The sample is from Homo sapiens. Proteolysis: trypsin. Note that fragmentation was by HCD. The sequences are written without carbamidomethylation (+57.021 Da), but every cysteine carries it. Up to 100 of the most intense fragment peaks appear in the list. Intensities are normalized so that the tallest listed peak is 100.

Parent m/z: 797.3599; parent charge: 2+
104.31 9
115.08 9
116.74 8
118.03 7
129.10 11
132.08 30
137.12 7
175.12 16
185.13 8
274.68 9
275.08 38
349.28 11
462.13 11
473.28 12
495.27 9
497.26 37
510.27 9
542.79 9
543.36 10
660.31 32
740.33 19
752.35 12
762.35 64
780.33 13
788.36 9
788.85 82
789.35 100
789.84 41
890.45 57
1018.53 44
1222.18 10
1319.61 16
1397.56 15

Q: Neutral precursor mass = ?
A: The calculation (m/z − 1.00728) × 2 returns 1592.705 Da.

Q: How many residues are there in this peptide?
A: It contains 13 residues.

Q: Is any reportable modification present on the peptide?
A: No reportable modification.

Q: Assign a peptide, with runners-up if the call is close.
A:
1) NCGEDKKCEANLR | 0.99

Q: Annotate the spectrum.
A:
789.35	p-NH3(2+) M+1
788.85	p-NH3(2+)
762.35	y6
890.45	y7
1018.53	y8
275.08	b2
660.31	y11(2+)
740.33	y12(2+)
1319.61	y11
175.12	y1
473.28	y4
462.13	internal CGED
788.36	p-H2O(2+)